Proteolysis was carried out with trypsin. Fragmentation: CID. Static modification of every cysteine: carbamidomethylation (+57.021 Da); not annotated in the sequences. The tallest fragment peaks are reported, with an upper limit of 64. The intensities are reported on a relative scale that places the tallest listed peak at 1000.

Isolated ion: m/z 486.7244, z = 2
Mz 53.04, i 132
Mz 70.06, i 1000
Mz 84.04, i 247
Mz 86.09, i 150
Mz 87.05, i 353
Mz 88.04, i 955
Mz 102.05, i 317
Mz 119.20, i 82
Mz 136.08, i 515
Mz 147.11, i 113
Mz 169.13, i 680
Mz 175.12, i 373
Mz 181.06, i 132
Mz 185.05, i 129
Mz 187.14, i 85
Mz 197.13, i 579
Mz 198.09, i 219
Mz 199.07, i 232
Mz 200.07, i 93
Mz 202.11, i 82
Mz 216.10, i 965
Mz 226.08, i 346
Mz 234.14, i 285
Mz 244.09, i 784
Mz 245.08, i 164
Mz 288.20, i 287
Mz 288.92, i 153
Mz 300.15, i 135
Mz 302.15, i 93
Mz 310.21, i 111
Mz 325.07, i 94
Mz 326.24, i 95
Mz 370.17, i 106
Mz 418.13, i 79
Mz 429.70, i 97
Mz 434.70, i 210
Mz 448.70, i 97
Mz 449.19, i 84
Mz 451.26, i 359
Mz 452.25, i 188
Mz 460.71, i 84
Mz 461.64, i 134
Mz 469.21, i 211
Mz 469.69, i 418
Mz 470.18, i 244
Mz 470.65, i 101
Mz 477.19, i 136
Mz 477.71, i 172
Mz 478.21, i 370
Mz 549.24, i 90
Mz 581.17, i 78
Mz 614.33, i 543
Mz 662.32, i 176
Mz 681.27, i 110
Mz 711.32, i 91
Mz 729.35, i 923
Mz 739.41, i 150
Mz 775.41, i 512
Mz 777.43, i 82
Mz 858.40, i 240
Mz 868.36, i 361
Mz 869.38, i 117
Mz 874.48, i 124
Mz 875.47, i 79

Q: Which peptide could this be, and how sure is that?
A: NEDYYLR
Chance of being right: 0.99

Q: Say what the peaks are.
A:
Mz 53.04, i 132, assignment none
Mz 70.06, i 1000, assignment none
Mz 84.04, i 247, assignment none
Mz 86.09, i 150, assignment none
Mz 87.05, i 353, assignment a1
Mz 88.04, i 955, assignment Imm-D
Mz 102.05, i 317, assignment Imm-E
Mz 119.20, i 82, assignment none
Mz 136.08, i 515, assignment Imm-Y
Mz 147.11, i 113, assignment none
Mz 169.13, i 680, assignment none
Mz 175.12, i 373, assignment y1
Mz 181.06, i 132, assignment none
Mz 185.05, i 129, assignment none
Mz 187.14, i 85, assignment none
Mz 197.13, i 579, assignment none
Mz 198.09, i 219, assignment none
Mz 199.07, i 232, assignment none
Mz 200.07, i 93, assignment none
Mz 202.11, i 82, assignment none
Mz 216.10, i 965, assignment a2
Mz 226.08, i 346, assignment b2-H2O
Mz 234.14, i 285, assignment none
Mz 244.09, i 784, assignment b2
Mz 245.08, i 164, assignment none
Mz 288.20, i 287, assignment y2
Mz 288.92, i 153, assignment none
Mz 300.15, i 135, assignment none
Mz 302.15, i 93, assignment none
Mz 310.21, i 111, assignment none
Mz 325.07, i 94, assignment none
Mz 326.24, i 95, assignment none
Mz 370.17, i 106, assignment none
Mz 418.13, i 79, assignment none
Mz 429.70, i 97, assignment y6(2+)
Mz 434.70, i 210, assignment none
Mz 448.70, i 97, assignment none
Mz 449.19, i 84, assignment none
Mz 451.26, i 359, assignment y3
Mz 452.25, i 188, assignment none
Mz 460.71, i 84, assignment none
Mz 461.64, i 134, assignment none
Mz 469.21, i 211, assignment none
Mz 469.69, i 418, assignment none
Mz 470.18, i 244, assignment none
Mz 470.65, i 101, assignment none
Mz 477.19, i 136, assignment none
Mz 477.71, i 172, assignment parent-H2O(2+)
Mz 478.21, i 370, assignment parent-NH3(2+)
Mz 549.24, i 90, assignment none
Mz 581.17, i 78, assignment none
Mz 614.33, i 543, assignment y4
Mz 662.32, i 176, assignment none
Mz 681.27, i 110, assignment none
Mz 711.32, i 91, assignment none
Mz 729.35, i 923, assignment y5
Mz 739.41, i 150, assignment none
Mz 775.41, i 512, assignment none
Mz 777.43, i 82, assignment none
Mz 858.40, i 240, assignment y6
Mz 868.36, i 361, assignment none
Mz 869.38, i 117, assignment none
Mz 874.48, i 124, assignment none
Mz 875.47, i 79, assignment none